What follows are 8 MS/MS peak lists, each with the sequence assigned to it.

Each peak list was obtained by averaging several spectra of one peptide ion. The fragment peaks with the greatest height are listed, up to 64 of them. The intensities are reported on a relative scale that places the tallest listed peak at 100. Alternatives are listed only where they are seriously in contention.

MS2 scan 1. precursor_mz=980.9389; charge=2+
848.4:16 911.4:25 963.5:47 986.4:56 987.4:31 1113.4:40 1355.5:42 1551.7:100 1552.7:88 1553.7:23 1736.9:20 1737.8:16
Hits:
  SHNAPVLENGYNEEEMK	0.90
Peak labels: 1113.4 = y9; 1355.5 = y11 +LE; 1551.7 = y13 +PV; 1736.9 = y15 +NA; 848.4 = b8; 1552.7 = y13 iso1; 1737.8 = y15 iso1

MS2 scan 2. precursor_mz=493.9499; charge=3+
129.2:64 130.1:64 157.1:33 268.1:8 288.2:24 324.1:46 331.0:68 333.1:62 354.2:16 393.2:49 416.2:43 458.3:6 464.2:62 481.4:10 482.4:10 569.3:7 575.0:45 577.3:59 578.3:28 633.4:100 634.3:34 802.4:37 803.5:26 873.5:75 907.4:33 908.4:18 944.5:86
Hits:
  TLPSHAAILC(+57.02)GLVK	0.90
Protein: Methionine S-methyltransferase (MMT1, Q8W519)
Peak labels: 416.2 = y4; 802.4 = y7 +ILC(+57.02); 873.5 = y8 +A; 944.5 = y9 +A; 633.4 = y12++ +PSH; 129.2 = y1-H2O

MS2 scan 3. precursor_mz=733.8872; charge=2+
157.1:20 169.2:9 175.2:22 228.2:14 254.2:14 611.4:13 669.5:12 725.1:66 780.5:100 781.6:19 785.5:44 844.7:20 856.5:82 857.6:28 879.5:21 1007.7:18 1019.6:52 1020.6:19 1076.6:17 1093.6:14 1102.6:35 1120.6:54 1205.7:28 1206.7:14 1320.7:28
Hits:
  RPSMVDVAYTLSK	0.99
Peak labels: 611.4 = y5; 254.2 = b2 +RP; 785.5 = b7; 856.5 = b8 +A; 1019.6 = b9 +Y; 1120.6 = b10 +T; 1320.7 = b12 +LS; 879.5 = y8-NH3; 669.5 = b6-NH3; 1102.6 = b10-H2O; 1205.7 = a11; 725.1 = precursor-H2O++; 857.6 = b8 iso1; 1020.6 = b9 iso1

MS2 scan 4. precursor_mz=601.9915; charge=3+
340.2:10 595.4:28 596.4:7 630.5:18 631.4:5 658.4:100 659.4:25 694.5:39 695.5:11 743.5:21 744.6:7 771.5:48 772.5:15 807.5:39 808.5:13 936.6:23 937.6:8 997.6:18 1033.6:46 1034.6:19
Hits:
  RLATSEIPEIVEQYR	0.90
Peak labels: 595.4 = y4; 694.5 = y5 +V; 807.5 = y6 +I; 936.6 = y7 +E; 1033.6 = y8 +P; 658.4 = b6; 771.5 = b7 +I; 997.6 = b9 +PE; 630.5 = a6; 743.5 = a7; 596.4 = y4 iso1; 659.4 = b6 iso1; 695.5 = y5 iso1; 772.5 = b7 iso1; 808.5 = y6 iso1; 937.6 = y7 iso1; 1034.6 = y8 iso1

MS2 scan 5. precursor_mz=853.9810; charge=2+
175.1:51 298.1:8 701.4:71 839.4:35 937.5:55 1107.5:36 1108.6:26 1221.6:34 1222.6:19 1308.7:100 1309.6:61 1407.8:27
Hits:
  SVLVSNGLVHGQLLDR	0.90
Peak labels: 175.1 = y1 +R; 701.4 = y6; 937.5 = y8 +VH; 1107.5 = y10 +GL; 1221.6 = y11 +N; 1308.7 = y12 +S; 1407.8 = y13 +V; 1108.6 = y10 iso1; 1222.6 = y11 iso1; 1309.6 = y12 iso1

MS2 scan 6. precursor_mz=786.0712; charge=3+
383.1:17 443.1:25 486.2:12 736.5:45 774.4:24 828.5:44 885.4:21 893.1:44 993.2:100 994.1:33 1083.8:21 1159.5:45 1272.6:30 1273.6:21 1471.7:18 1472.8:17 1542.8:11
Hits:
  TAQAAEELAAQIEQQKLEEQK	0.90
Peak labels: 774.4 = y6; 1159.5 = y9 +EQQ; 1272.6 = y10 +I; 1471.7 = y12 +AQ; 736.5 = y12++; 1542.8 = y13 +A; 828.5 = y14++ +L; 893.1 = y15++ +E; 993.2 = y17++ +AE; 443.1 = b5; 885.4 = b9; 1083.8 = y19-H2O++; 1273.6 = y10 iso1; 1472.8 = y12 iso1

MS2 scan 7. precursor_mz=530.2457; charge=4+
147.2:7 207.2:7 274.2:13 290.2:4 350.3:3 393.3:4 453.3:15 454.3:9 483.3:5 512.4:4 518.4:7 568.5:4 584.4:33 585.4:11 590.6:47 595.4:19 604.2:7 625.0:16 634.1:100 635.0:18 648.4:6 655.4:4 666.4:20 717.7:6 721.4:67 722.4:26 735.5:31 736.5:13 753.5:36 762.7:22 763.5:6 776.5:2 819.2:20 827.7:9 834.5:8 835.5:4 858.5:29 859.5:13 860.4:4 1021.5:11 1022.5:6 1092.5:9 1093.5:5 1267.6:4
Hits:
  SWAHLASVSSAYHHMYDR	0.99
Peak labels: 290.2 = y2 +DR; 453.3 = y3 +Y; 584.4 = y4 +M; 721.4 = y5 +H; 858.5 = y6 +H; 1021.5 = y7 +Y; 1092.5 = y8 +A; 590.6 = y9++ +S; 634.1 = y10++ +S; 762.7 = y13++ +ASV; 819.2 = y14++ +L; 274.2 = b2 +SW; 595.4 = b5 +AHL; 666.4 = b6 +A; 753.5 = b7 +S; 512.4 = b14+++; 625.0 = y10-H2O++; 648.4 = b6-H2O; 735.5 = b7-H2O; 834.5 = b8-H2O; 585.4 = y4 iso1; 722.4 = y5 iso1; 736.5 = b7-H2O iso1; 835.5 = b8-H2O iso1; 859.5 = y6 iso1; 1022.5 = y7 iso1; 1093.5 = y8 iso1

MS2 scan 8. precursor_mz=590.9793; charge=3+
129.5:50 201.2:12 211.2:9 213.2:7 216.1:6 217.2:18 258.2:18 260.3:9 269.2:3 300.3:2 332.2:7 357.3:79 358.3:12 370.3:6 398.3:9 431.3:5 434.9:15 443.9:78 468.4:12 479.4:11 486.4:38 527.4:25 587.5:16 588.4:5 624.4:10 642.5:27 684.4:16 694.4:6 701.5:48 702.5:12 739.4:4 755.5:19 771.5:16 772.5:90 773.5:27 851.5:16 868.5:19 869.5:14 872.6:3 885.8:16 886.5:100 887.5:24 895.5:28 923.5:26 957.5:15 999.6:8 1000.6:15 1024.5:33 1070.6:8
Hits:
  RKLEDEDIANTEPIK	0.99
Peak labels: 260.3 = y2 +IK; 357.3 = y3 +P; 486.4 = y4 +E; 587.5 = y5 +T; 701.5 = y6 +N; 772.5 = y7 +A; 1000.6 = y9 +DI; 398.3 = b3 +RKL; 527.4 = b4 +E; 642.5 = b5 +D; 771.5 = b6 +E; 886.5 = b7 +D; 999.6 = b8 +I; 1070.6 = b9 +A; 468.4 = y4-H2O; 684.4 = y6-NH3; 755.5 = y7-NH3; 624.4 = b5-H2O; 370.3 = a3; 358.3 = y3 iso1; 588.4 = y5 iso1; 702.5 = y6 iso1; 773.5 = y7 iso1; 887.5 = b7 iso1

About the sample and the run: Sample from Zea mays. Fragmentation: HCD. Fragment m/z values are accurate only to about 0.5.